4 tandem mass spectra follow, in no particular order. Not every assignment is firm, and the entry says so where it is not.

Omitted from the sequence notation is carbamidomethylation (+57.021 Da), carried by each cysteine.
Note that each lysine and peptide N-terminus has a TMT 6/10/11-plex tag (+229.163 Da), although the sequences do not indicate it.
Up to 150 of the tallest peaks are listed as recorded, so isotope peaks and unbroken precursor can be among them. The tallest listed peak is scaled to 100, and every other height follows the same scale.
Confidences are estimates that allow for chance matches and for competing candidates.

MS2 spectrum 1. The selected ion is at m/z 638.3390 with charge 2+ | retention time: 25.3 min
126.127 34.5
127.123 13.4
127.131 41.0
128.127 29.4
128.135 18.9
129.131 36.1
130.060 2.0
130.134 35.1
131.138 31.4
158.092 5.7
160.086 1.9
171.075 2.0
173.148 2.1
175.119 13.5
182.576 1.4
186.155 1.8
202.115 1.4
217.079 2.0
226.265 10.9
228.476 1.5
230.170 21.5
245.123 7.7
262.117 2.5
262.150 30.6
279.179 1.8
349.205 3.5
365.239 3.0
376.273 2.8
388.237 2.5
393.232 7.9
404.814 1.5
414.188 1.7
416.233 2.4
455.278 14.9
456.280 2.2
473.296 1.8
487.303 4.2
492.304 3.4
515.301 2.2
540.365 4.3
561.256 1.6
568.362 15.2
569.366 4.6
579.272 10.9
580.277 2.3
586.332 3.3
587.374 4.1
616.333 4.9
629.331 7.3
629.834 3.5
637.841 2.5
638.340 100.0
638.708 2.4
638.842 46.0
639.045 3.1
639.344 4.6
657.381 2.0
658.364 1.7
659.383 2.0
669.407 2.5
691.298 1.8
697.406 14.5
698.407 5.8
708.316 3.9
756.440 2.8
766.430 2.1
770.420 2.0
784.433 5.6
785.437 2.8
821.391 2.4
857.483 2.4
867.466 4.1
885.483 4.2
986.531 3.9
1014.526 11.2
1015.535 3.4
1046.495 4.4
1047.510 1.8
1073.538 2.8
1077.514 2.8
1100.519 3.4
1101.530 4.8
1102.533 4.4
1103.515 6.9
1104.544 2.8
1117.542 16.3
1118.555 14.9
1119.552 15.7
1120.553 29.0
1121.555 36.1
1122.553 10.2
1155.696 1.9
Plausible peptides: not identified

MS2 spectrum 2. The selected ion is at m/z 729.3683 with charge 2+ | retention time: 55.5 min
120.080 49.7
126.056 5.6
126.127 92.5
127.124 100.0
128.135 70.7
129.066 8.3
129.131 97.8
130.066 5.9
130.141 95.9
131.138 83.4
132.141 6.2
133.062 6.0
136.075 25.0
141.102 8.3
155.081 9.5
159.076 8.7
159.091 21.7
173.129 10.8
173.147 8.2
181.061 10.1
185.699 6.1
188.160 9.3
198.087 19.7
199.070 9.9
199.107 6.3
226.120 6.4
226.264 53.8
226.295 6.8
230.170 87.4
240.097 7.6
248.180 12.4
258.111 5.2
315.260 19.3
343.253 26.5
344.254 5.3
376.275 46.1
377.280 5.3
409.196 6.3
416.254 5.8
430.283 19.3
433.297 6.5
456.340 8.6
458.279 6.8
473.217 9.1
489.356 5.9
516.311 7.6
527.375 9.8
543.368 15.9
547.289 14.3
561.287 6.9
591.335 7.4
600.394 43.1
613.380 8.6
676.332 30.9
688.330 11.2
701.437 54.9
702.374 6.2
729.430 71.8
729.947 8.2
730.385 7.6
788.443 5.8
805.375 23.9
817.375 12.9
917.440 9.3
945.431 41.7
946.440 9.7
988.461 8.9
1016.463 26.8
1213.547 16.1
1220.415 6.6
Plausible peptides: unassigned

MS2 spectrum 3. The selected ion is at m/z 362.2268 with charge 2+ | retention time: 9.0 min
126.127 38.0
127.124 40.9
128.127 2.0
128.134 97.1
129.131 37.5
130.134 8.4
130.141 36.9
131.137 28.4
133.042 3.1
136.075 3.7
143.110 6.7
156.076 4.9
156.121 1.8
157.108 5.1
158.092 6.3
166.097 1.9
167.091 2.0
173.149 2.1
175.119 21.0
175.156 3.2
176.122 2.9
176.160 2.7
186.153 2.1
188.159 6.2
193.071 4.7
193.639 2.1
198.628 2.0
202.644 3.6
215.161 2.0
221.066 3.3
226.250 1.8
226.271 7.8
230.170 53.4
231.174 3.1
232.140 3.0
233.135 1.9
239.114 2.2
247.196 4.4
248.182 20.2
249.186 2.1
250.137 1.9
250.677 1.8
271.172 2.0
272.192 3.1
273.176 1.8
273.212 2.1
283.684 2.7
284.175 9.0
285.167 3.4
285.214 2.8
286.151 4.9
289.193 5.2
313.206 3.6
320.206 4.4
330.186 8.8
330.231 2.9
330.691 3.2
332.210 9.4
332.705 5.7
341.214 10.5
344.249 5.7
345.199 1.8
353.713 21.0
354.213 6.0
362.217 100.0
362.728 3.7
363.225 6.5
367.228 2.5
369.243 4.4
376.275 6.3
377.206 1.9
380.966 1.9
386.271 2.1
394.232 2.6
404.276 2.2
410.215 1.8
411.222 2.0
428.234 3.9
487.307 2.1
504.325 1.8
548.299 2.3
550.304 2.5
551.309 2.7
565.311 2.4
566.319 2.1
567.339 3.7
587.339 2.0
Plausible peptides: no reliable match

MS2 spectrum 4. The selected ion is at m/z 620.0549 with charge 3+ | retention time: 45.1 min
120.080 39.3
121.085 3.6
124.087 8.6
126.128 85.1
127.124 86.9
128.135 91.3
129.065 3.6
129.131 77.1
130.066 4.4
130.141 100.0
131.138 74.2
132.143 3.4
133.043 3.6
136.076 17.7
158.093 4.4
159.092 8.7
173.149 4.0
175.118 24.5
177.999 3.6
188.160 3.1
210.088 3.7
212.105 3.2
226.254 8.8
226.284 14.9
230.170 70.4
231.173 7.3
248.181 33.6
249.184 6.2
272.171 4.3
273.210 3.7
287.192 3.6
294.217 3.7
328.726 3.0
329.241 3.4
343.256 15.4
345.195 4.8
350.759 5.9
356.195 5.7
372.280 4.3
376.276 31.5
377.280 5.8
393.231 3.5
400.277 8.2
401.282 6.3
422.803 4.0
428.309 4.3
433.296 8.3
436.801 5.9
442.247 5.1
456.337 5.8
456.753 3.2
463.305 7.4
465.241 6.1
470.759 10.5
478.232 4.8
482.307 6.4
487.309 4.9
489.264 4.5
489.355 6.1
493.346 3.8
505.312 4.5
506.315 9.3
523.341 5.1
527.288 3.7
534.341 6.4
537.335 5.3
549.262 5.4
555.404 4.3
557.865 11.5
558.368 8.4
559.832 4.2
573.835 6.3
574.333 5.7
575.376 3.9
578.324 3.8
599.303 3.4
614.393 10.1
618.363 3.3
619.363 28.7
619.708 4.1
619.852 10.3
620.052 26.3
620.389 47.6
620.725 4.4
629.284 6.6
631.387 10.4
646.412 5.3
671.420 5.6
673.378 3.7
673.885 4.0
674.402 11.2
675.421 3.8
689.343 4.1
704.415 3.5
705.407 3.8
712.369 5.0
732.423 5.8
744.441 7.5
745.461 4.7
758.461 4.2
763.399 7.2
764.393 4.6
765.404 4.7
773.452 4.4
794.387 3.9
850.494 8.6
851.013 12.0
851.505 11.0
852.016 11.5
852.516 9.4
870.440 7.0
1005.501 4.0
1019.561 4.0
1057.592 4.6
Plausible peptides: {"KLTALEINQITR": "probable, 85%", "none of these": "unlikely, 15%"}
Formula: C77[13C]8H150N20[15N]2O23; Precursor mass error: -1.3 ppm; Bonds covered: 7 of 11; Order not fixed by the main ion series: I7-T11
Marked peaks: tag reporter = 130.141; tag reporter = 128.135; tag reporter = 127.124; tag reporter = 126.128; tag reporter = 129.131; tag reporter = 131.138; intact tag = 230.170; precursor+++ iso1 = 620.389; precursor+++ = 620.052; y1 = 175.118; b6++ = 557.865; b6++ iso1 = 558.368; y6 = 744.441; intact tag iso1 = 231.173; b2++ = 350.759; b4++ = 436.801; y9 = 1057.592; y1-NH3 = 158.093; precursor+++ iso2 = 620.725; b5++ = 493.346; b1++ = 294.217; tag reporter iso1 = 132.143

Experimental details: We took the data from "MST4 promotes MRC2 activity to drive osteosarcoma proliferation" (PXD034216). This sample is of Homo sapiens origin. Experimental condition: strain: SaOS-2; material: osteosarcoma cells; tmt mix: MST4 overexpression and empty vector control, three replicates each. The peptides come from proteins digested with trypsin. The instrument in this experiment was Orbitrap Fusion; ions were fragmented by HCD.